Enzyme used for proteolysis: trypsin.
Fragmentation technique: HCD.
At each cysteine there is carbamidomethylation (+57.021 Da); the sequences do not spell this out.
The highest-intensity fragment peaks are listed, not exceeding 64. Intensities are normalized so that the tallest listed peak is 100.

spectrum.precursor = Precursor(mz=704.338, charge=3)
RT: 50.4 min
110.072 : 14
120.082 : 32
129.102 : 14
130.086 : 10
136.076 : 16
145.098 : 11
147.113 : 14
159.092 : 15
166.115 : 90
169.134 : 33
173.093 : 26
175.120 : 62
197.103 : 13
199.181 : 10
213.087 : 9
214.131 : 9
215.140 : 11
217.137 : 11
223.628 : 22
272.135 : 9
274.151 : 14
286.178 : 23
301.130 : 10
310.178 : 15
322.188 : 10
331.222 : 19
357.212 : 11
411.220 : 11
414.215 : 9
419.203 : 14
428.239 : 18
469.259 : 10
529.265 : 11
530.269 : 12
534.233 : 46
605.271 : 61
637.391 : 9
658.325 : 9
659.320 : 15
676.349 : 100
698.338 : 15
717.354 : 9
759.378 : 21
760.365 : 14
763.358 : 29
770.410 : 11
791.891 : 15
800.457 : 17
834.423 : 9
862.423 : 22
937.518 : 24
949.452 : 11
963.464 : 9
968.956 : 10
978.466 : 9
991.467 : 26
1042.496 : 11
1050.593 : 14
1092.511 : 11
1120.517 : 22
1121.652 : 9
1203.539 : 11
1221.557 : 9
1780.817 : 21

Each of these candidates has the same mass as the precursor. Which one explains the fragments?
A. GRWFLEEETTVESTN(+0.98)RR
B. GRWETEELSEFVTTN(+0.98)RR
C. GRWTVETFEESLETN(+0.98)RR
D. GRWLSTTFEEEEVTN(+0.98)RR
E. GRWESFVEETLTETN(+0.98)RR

E: GRWESFVEETLTETN(+0.98)RR. b and y ions that find a matching peak: 11 for A, 10 for B, 10 for C, 9 for D and 15 for E.

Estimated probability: 0.90
Fragment assignments: immonium F at 120.082, immonium W at 159.092, y2^2+ at 166.115, y1 at 175.120, b2-NH3 at 197.103, b2 at 214.131, TL internal at 215.140, y3^2+ at 223.628, N(+0.98)R internal at 272.135, y4^2+ at 274.151, y2 at 331.222, y3-H2O at 428.239, y4-NH3 at 530.269, y5-H2O at 658.325, y5-NH3 at 659.320, parent-H2O^3+ at 698.338, y6-H2O at 759.378, y6-NH3 at 760.365, b6 at 763.358, y13^2+ at 791.891, a7 at 834.423, b7 at 862.423, y15^2+ at 949.452, b16^2+ at 968.956, b8 at 991.467, a9 at 1092.511, b9 at 1120.517, b10-H2O at 1203.539, b10 at 1221.557, b15 at 1780.817